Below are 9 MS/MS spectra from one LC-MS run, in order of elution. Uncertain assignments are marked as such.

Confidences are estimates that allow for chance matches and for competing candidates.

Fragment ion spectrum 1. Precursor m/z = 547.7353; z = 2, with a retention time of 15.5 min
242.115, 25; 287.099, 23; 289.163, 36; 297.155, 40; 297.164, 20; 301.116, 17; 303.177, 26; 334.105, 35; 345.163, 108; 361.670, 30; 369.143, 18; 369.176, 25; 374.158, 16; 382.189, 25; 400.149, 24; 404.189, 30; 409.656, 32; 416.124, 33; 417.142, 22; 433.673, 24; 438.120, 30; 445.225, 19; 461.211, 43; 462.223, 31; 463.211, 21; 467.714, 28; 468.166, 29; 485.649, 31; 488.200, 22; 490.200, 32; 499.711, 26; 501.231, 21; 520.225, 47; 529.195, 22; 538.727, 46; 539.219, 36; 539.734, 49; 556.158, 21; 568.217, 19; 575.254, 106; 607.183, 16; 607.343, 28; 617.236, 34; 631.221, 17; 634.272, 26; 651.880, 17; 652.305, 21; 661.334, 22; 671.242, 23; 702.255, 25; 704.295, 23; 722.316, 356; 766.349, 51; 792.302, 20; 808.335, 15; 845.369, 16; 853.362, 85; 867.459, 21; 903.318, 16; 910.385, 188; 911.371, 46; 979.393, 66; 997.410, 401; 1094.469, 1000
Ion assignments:
289.163: y2
404.189: y3
461.211: y4
575.254: y5
722.316: y6
361.670: y6^2
853.362: y7
910.385: y8
997.410: y9
242.115: b3
520.225: b5
634.272: b6
979.393: y9-H2O
490.200: y9-H2O^2
617.236: b6-NH3
903.318: b9-NH3
538.727: p-H2O^2
539.219: p-NH3^2
1094.469: p
287.099: int. NGD
Possible sequences:
  PSGMFNGDNR 99%
Matched intensity: 69%
Species: Caulobacter vibrioides

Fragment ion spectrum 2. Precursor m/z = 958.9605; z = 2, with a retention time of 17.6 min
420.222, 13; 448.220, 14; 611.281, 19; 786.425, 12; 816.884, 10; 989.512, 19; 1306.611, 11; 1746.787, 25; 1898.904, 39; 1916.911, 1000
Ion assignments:
989.512: y9
816.884: y14^2
1746.787: y16
448.220: b5
611.281: b6
420.222: a5
1916.911: p
Possible sequences:
  VAGGYYTTDGFSAHK[Carbamidomethyl]TGK 30%
  VAGGYYTTDGFSAH[Carbamidomethyl]KTGK 5%
Too few site-determining ions to place the modification firmly.

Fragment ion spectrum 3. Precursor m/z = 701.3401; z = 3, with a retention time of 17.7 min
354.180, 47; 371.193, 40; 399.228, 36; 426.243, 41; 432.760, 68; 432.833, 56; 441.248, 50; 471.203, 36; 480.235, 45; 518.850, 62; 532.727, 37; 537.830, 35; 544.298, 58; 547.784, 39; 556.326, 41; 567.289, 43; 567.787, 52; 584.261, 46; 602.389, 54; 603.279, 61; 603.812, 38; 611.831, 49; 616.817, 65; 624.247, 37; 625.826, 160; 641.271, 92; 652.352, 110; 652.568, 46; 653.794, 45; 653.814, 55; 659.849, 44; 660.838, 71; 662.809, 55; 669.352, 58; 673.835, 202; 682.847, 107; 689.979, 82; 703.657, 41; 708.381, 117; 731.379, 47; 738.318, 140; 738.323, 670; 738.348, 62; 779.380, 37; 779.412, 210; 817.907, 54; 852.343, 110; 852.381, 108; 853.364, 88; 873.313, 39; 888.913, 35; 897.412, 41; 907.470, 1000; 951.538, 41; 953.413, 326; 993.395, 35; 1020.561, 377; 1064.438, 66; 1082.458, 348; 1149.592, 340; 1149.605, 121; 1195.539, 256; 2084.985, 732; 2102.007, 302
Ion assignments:
584.261: y4
641.271: y5
738.323: y6
852.381: y7
953.413: y8
1082.458: y9
1195.539: y10
426.243: b4
708.381: b8
779.412: b9
907.470: b10
1020.561: b11
1149.605: b12
625.826: b13^2
682.847: b14^2
731.379: b15^2
624.247: y5-NH3
1064.438: y9-H2O
532.727: y9-H2O^2
653.794: y11-NH3^2
616.817: b13-H2O^2
673.835: b14-H2O^2
2102.007: p
371.193: int. QIE
Possible sequences:
  ARPTPGAGAQIETNPGNC[Carbamidomethyl]YK 99%
Matched intensity: 60%
Species: Caulobacter vibrioides

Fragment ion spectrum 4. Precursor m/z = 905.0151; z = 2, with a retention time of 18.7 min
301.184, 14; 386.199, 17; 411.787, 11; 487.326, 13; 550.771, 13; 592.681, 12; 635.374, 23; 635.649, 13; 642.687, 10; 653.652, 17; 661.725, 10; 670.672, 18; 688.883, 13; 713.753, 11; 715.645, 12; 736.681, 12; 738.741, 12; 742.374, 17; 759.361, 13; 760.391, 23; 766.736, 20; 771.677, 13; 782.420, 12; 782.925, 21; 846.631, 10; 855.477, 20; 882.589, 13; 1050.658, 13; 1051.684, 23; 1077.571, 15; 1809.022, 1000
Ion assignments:
487.326: y5
882.589: y9
1050.658: y11
855.477: y18^2
759.361: b8
782.420: b17^2
782.925: y17-NH3^2
301.184: a3
1809.022: p
Possible sequences:
  VQTQGSSAPAKPAVVAAVK 85%
Matched intensity: 78%
Species: Caulobacter vibrioides

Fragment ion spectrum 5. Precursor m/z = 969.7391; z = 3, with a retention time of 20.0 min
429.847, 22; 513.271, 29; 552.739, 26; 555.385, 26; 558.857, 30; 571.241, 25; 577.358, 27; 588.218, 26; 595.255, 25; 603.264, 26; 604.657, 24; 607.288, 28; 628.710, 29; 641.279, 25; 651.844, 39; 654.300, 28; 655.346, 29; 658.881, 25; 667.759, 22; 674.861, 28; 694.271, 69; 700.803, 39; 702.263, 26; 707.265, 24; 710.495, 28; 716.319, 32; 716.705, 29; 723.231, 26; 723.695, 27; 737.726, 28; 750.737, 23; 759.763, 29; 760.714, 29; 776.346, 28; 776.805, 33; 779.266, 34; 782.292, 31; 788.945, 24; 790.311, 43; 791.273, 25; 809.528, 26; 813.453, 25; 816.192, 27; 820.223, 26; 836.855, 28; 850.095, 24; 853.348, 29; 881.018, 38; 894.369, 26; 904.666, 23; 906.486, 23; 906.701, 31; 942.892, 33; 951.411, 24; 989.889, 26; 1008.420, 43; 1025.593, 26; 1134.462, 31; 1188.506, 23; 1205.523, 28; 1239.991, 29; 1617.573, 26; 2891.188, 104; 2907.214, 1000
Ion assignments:
894.369: y8
1008.420: y9
776.346: y15^2
1134.462: y22^2
1239.991: y24^2
836.855: b17^2
1188.506: b23^2
552.739: y10-NH3^2
2907.214: p
Possible sequences:
  SGQRPNDASDPAC[Carbamidomethyl]GGMANLNTTC[Carbamidomethyl]GNEGR 75%

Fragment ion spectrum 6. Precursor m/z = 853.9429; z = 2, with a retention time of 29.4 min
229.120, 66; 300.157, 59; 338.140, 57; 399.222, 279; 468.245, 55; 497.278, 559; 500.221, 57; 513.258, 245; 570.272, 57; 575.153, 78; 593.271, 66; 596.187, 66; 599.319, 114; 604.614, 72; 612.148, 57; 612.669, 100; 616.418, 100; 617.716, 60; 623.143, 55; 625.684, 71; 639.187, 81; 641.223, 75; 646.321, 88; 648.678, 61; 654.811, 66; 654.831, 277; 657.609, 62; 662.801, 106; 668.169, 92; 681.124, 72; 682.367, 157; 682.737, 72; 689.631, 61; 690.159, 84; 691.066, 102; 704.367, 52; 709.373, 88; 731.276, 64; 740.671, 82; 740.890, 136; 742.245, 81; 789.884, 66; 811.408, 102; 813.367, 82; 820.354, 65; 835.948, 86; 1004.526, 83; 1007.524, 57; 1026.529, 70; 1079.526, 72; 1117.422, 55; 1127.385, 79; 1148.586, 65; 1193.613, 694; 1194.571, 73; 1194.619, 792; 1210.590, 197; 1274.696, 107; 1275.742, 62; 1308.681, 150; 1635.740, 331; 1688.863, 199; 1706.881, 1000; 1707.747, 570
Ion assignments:
497.278: y5
682.367: y7
1194.619: y13
1308.681: y14
654.831: y14^2
704.367: y15^2
229.120: b2
300.157: b3
399.222: b4
513.258: b5
1210.590: b13
646.321: y14-NH3^2
1007.524: b11-H2O
1706.881: p
Possible sequences:
  DLAVNPSGTGLGQPGAPR 85%
Matched intensity: 43%
Species: Caulobacter vibrioides

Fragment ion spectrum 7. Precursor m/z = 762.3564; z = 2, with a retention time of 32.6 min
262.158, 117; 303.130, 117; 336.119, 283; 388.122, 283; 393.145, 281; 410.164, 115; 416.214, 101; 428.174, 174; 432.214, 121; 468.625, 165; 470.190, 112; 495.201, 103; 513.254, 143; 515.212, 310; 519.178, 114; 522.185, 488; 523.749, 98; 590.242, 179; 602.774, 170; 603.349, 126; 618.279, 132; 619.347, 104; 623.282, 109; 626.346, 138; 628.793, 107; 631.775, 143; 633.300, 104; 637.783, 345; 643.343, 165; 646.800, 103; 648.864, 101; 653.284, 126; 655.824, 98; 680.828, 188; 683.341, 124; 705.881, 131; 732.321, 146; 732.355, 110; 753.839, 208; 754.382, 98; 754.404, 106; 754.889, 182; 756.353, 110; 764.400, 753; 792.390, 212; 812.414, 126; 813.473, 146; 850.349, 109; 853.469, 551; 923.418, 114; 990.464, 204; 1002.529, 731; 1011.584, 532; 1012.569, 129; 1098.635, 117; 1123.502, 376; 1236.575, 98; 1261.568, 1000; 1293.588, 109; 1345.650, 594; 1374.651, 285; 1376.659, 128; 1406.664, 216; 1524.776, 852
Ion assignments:
792.390: y8
1002.529: y10
336.119: b3
393.145: b4
522.185: b5
732.321: b7
602.774: b12^2
1261.568: b13
1374.651: b14
753.839: p-NH3^2
416.214: int. KTAD
Possible sequences:
  DGYGEPIKTADGGIM 99%
Matched intensity: 28%
Species: Caulobacter vibrioides

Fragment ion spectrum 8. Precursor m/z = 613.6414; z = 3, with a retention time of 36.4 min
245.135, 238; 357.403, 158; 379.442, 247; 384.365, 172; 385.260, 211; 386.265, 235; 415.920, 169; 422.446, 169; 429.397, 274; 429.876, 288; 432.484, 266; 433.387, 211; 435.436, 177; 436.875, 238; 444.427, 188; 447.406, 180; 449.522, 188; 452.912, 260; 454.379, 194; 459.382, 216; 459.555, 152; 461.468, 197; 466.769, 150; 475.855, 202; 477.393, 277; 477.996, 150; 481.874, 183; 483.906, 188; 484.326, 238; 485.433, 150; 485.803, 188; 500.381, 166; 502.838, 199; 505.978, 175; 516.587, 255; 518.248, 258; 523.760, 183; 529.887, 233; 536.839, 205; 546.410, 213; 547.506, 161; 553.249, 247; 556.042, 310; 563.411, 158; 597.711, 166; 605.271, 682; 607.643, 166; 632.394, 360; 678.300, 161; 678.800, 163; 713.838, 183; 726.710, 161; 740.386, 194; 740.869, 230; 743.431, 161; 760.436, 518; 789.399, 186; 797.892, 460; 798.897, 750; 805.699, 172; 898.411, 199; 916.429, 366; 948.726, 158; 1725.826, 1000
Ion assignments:
385.260: y3
484.326: y4
760.436: y6
740.386: y12^2
797.892: y13^2
1725.826: y14
245.135: b2
916.429: b8
678.300: b11^2
789.399: y13-NH3^2
898.411: b8-H2O
607.643: p-H2O^3
678.800: b11^2 M+1
Possible sequences:
  LMDDRTPSYQ[Deamidated]FVPIR 98%
Matched intensity: 26%
Species: Caulobacter vibrioides

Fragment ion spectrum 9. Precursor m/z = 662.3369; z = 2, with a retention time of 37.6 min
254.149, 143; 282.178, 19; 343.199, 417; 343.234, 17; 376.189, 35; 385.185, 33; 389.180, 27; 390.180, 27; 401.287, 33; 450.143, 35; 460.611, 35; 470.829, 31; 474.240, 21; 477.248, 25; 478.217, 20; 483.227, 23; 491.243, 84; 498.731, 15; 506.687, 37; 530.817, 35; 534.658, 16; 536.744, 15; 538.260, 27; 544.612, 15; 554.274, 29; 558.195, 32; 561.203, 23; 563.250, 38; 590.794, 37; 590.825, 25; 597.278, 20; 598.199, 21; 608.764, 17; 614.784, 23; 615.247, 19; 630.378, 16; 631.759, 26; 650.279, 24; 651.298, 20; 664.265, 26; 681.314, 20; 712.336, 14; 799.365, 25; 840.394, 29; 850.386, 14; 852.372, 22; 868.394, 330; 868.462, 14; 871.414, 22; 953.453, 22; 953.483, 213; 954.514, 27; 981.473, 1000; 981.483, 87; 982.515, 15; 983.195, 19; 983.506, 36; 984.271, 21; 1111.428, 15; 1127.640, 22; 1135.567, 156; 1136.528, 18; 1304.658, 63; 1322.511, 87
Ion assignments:
343.199: y4
563.250: b4
650.279: b5
868.394: b7
981.483: b8
491.243: b8^2
1135.567: b10
390.180: b6-H2O^2
850.386: b7-H2O
840.394: a7
953.483: a8
254.149: int. PGV
Possible sequences:
  RDYQSFAIPGVA 70%

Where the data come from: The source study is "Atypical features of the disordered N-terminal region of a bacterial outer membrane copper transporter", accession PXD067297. Taxon: Caulobacter vibrioides NA1000. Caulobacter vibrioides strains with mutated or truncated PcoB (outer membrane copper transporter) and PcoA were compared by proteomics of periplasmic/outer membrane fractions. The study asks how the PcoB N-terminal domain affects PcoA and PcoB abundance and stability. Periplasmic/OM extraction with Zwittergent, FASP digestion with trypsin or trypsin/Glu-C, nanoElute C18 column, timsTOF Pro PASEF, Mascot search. Sample conditions: strain: NA1000; medium: PYE. Protease used: trypsin. The instrument was timsTOF Pro.